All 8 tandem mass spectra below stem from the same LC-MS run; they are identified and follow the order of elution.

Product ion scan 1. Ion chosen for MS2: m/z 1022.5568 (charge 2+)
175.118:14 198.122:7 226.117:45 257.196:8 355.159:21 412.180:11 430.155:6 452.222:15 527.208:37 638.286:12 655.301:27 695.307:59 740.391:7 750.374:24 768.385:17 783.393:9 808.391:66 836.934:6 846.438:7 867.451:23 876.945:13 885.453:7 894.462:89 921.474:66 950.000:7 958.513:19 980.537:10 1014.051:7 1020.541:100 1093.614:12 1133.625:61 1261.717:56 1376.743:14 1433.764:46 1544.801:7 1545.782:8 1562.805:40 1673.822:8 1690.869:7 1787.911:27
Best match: KKPQEGDKIVILGGENYR
Match probability: 99%
Mods: none | Monoisotopic mass: 2043.1113 Da | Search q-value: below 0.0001 | From protein: Phosphoribosylformylglycinamidine synthase (purL, A5FAQ1) | Residues: 377-394
Peak identities:
mz,ion
175.118,y1
452.222,y3
638.286,y5
695.307,y6
808.391,y7
921.474,y8
1020.541,y9
1133.625,y10
1261.717,y11
1376.743,y12
1433.764,y13
1562.805,y14
1690.869,y15
1787.911,y16
894.462,y16²⁺
958.513,y17²⁺
257.196,b2
783.393,b7
1544.801,y14-H2O
1545.782,y14-NH3
836.934,y15-H2O²⁺
885.453,y16-H2O²⁺
950.000,y17-NH3²⁺
1014.051,precursor-NH3²⁺
198.122,int PQ-CO
226.117,int PQ
355.159,int PQE
412.180,int PQEG
430.155,int QEGD
527.208,int PQEGD
655.301,int PQEGDK

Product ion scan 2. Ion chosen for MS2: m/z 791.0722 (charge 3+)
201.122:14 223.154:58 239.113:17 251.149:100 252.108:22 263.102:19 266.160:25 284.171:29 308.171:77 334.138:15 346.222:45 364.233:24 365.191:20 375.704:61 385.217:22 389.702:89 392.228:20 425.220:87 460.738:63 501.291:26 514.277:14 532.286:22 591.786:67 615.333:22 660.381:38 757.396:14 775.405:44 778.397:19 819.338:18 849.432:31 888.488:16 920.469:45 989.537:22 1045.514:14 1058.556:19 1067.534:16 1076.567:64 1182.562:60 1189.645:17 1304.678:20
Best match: HLIHNYAAFDISTIDKFTHK
Match probability: 99%
Mods: none | Monoisotopic mass: 2370.2121 Da | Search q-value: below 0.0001 | From protein: DNA 3'-5' helicase (Fjoh_0699, A5FM41) | Residues: 102-121
Peak identities:
mz,ion
284.171,y2
385.217,y3
532.286,y4
660.381,y5
775.405,y6
888.488,y7
989.537,y8
1076.567,y9
1189.645,y10
1304.678,y11
251.149,b2
364.233,b3
501.291,b4
615.333,b5
308.171,b5²⁺
778.397,b6
389.702,b6²⁺
849.432,b7
425.220,b7²⁺
920.469,b8
460.738,b8²⁺
1067.534,b9
1182.562,b10
591.786,b10²⁺
266.160,y2-H2O
514.277,y4-H2O
757.396,y6-H2O
1058.556,y9-H2O
346.222,b3-H2O
223.154,a2
201.122,int IS
239.113,int TH
252.108,int HN
263.102,int FD
334.138,int AFD
365.191,int IHN

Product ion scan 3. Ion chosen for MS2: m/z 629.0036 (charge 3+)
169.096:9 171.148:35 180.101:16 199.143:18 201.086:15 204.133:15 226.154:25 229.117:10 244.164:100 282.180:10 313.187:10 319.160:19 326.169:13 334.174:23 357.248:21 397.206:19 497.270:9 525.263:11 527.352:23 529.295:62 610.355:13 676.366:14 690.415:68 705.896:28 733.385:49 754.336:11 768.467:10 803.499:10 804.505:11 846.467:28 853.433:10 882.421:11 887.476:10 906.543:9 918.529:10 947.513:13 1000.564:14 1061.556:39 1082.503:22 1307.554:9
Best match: AEKPALDQNDIYGILPK
Match probability: 99%
Mods: none | Monoisotopic mass: 1883.9993 Da | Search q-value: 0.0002 | From protein: Propionyl-CoA carboxylase (Fjoh_2546, A5FGV0) | Residues: 271-287
Peak identities:
mz,ion
244.164,y2
357.248,y3
527.352,y5
690.415,y6
803.499,y7
918.529,y8
201.086,b2
497.270,b5
610.355,b6
853.433,b8
1082.503,b10
226.154,y2-H2O
282.180,int PAL
334.174,int IYG
397.206,int PALD
525.263,int PALDQ

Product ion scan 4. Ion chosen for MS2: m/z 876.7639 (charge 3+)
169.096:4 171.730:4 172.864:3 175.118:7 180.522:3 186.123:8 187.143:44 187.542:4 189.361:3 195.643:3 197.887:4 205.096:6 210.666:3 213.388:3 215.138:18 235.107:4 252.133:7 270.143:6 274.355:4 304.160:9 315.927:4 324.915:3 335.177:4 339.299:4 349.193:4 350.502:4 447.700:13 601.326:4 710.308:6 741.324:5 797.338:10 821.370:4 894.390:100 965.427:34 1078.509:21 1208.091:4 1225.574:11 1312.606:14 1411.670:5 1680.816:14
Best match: TIFGAGDTGKPATVSFLAPSYNEER
Match probability: 99%
Mods: none | Monoisotopic mass: 2627.2867 Da | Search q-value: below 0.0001 | From protein: Peptidase family M14-like protein (Fjoh_2804, A5FG45) | Residues: 161-185
Peak identities:
mz,ion
175.118,y1
304.160,y2
710.308,y5
797.338,y6
894.390,y7
447.700,y7²⁺
965.427,y8
1078.509,y9
1225.574,y10
1312.606,y11
1411.670,y12
1680.816,y15
215.138,b2
187.143,a2
169.096,int PA
186.123,int GK
205.096,int FG
235.107,int SF
252.133,int PAT-H2O
270.143,int PAT

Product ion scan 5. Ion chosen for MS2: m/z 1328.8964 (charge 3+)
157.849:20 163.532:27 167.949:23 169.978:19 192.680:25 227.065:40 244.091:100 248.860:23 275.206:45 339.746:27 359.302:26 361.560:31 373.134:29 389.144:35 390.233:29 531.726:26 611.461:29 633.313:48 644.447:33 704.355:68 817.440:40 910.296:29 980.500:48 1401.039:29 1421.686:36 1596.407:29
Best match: DQETQTGYNM(+15.99)YDKYYEQYDIYNYYLAGADDKK
Match probability: 90%
Mods: oxidation on M10 | Monoisotopic mass: 3983.6996 Da | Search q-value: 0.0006 | From protein: Uncharacterized protein (Fjoh_1486, A5FJV6) | Residues: 325-356
Peak identities:
mz,ion
275.206,y2
390.233,y3
633.313,y6
704.355,y7
817.440,y8
980.500,y9
244.091,b2
373.134,b3
227.065,b2-NH3

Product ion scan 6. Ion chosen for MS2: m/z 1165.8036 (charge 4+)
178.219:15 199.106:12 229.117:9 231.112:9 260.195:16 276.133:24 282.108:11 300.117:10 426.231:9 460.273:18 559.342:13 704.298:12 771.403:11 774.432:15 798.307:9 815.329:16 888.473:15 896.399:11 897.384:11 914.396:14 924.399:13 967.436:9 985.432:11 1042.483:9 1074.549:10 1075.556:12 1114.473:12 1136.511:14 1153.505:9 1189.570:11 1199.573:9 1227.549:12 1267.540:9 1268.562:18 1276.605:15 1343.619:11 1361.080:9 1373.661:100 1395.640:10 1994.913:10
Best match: GAFFSNYHTQNKQELVEYDFDKSPTINIPSDWNSQVAELK
Match probability: 90%
Mods: none | Monoisotopic mass: 4659.2194 Da | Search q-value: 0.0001 | From protein: Beta-glucuronidase (Fjoh_4198, A5FC62) | Residues: 65-104
Peak identities:
mz,ion
260.195,y2
460.273,y4
559.342,y5
774.432,y7
888.473,y8
1074.549,y9
1189.570,y10
1276.605,y11
1373.661,y12
276.133,b3
924.399,b8
1153.505,b10
1267.540,b11
1395.640,b12
1136.511,b19²⁺
896.399,a8
199.106,int PT
229.117,int VE
282.108,int PSD-H2O
300.117,int PSD
426.231,int PTIN
1075.556,y9+i

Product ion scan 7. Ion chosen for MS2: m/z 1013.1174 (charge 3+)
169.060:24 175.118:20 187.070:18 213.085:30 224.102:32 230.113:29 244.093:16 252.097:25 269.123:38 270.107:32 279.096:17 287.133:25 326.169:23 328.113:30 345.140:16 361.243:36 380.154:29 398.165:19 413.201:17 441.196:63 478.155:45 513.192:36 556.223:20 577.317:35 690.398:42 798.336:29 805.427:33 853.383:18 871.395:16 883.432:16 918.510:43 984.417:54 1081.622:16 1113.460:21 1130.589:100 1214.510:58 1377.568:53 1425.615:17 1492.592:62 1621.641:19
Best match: EGTQDYTEWYRDFTDPDIDLSETIK
Match probability: 90%
Mods: none | Monoisotopic mass: 3036.3513 Da | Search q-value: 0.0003 | From protein: Uncharacterized protein (Fjoh_1380, A5FK65) | Residues: 107-131
Peak identities:
mz,ion
361.243,y3
577.317,y5
690.398,y6
805.427,y7
918.510,y8
1130.589,y10
187.070,b2
169.060,b2-H2O
270.107,b3-H2O
398.165,b4-H2O
513.192,b5-H2O
269.123,int GTQ-H2O
287.133,int GTQ
326.169,int PDI
328.113,int DPD
345.140,int TQD
441.196,int DPDI

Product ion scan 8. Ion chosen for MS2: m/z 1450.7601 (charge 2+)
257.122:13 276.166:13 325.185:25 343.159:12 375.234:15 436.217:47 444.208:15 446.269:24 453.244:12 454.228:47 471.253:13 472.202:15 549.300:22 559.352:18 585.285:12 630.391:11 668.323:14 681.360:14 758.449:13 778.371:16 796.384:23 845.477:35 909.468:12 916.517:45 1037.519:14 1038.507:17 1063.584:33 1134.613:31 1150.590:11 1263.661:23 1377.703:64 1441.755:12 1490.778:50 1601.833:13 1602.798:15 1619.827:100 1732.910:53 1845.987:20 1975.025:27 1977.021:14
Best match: QAGLTLNDIELIELNEAFASQALAVTR
Match probability: 99%
Mods: none | Monoisotopic mass: 2899.5291 Da | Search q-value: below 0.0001 | From protein: acetyl-CoA C-acyltransferase (Fjoh_4755, A5FAL9) | Residues: 303-329
Peak identities:
mz,ion
276.166,y2
375.234,y3
446.269,y4
559.352,y5
630.391,y6
758.449,y7
845.477,y8
916.517,y9
1063.584,y10
1134.613,y11
1263.661,y12
1377.703,y13
1490.778,y14
1619.827,y15
1732.910,y16
1845.987,y17
1975.025,y18
257.122,b3
471.253,b5
1601.833,y15-H2O
1602.798,y15-NH3
453.244,b5-H2O
454.228,b5-NH3
681.360,b7-NH3
796.384,b8-NH3
909.468,b9-NH3
1037.519,b10-H2O
1038.507,b10-NH3
1150.590,b11-H2O
1441.755,precursor-H2O²⁺
343.159,int LND
444.208,int TLND
472.202,int NDIE

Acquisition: The sample comes from Flavobacterium johnsoniae UW101. Sample conditions: strain: UW101; material: soluble fraction; extract: SDS-PAGE gel bands, trypsin digest. The digest was prepared with trypsin. Measurements were performed with Orbitrap Fusion Lumos as the instrument.